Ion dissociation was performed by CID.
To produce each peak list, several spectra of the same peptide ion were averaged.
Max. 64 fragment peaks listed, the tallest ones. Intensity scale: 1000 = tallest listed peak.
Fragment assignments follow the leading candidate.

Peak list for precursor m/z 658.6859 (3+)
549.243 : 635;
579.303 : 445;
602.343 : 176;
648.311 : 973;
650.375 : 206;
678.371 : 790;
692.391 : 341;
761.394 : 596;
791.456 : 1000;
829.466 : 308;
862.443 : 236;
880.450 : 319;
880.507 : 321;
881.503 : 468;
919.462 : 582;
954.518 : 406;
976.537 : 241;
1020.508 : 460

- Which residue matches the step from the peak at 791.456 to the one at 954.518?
  Peak-to-peak difference 163.062; matches tyrosine (Y), residue mass 163.063.

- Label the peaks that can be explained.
  549.24 is y5, 648.31 is y6, 761.39 is y7, 862.44 is y8, 919.46 is y9, 1020.51 is y10, 579.30 is b6, 678.37 is b7, 791.46 is b8, 954.52 is b9, 880.45 is y17-H2O^2+, 650.38 is a7

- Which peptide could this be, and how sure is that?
  * VPPN[Deamidated]GLVLYTGTIVTEDGK (firm)

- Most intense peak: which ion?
  At m/z 791.456 the ion is b8, which denotes the first 8 residues (VPPNGLVL), charge 1+.

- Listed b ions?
  b6, b7, b8 and b9.

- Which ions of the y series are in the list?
  y5, y6, y7, y8, y9 and y10.